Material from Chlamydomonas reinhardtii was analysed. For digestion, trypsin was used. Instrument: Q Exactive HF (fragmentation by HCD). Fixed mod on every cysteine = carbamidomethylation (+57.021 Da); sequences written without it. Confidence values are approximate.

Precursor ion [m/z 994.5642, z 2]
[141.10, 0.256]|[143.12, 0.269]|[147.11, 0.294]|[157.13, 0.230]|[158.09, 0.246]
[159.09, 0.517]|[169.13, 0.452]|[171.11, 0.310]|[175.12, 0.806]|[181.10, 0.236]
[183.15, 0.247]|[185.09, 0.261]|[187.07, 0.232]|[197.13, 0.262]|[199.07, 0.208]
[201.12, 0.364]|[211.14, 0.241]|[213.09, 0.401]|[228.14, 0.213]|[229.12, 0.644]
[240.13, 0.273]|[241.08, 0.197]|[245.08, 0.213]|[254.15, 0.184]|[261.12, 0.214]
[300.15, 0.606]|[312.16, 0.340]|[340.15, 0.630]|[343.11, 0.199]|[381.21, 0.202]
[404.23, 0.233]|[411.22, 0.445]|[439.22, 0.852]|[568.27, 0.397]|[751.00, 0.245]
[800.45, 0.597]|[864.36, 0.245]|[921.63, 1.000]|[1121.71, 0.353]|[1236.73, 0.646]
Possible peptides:
#1 (pyro)-QEVVEALDAEPVVRPLIK [90%]
Modified residues: cyclisation to pyroglutamate on the N-terminus
Elemental formula: C90H150N22O28
Monoisotopic mass: 1987.0990 Da
Precursor error: +7.5 ppm
Bond coverage: 8 of 17
Source protein: Methyltransferase type 11 domain-containing protein (CHLRE_08g362700v5, A0A2K3DGL3)
Position in protein: 177-194
Precursor neutral mass: 1987.114 Da
Fragment matches: {"147.11": "y1", "213.09": "a2", "241.08": "b2", "300.15": "internal VEA", "312.16": "a3", "340.15": "b3", "411.22": "a4", "439.22": "b4", "568.27": "b5", "921.63": "y8", "1121.71": "y10", "1236.73": "y11"}